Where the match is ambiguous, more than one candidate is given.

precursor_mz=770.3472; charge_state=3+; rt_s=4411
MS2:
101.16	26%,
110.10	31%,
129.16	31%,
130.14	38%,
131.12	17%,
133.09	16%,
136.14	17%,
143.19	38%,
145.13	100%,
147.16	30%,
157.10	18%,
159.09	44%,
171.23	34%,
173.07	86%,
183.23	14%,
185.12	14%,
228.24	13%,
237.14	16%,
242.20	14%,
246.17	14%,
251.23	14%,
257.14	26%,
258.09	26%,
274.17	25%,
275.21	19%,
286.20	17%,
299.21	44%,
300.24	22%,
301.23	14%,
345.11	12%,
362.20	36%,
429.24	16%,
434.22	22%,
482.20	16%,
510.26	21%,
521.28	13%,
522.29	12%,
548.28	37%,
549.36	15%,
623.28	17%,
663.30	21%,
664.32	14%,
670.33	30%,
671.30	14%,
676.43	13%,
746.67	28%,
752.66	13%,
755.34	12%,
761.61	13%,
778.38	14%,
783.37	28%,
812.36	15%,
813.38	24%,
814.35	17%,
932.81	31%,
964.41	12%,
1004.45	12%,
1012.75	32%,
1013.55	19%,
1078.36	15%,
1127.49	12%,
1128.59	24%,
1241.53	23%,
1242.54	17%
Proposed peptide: TAIC[+57.0215]GTDVHIYNWDDWSQK - almost certain
Monoisotopic mass: 2308.0219 Da; Precursor mass error: -0.9 ppm; Explained intensity: 46%; Backbone bonds with an ion: 13 of 18; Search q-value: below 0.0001; Stretches of unproven order: T1-A2, G5-V8, H9-I10
Marked peaks:
* 110.10 = imm(H)
* 129.16 = y1-H2O
* 136.14 = imm(Y)
* 145.13 = a2
* 147.16 = y1
* 159.09 = imm(W)
* 173.07 = b2
* 257.14 = y2-H2O
* 275.21 = y2
* 286.20 = b3
* 362.20 = y3
* 548.28 = y4
* 549.36 = y4 13C
* 663.30 = y5
* 746.67 = y11²⁺
* 778.38 = y6
* 932.81 = y15²⁺
* 964.41 = y7
* 1012.75 = y16²⁺
* 1078.36 = y8
* 1241.53 = y9
* 1242.54 = y9 13C

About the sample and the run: The specimen is from Salmonella phage SPN3US. Conditions of this sample: material: cells; medium: M9CA medium with glucose. The digestion used trypsin. Which instrument? Orbitrap Fusion Lumos. Fragment masses are of low resolution, good to about 0.5 m/z.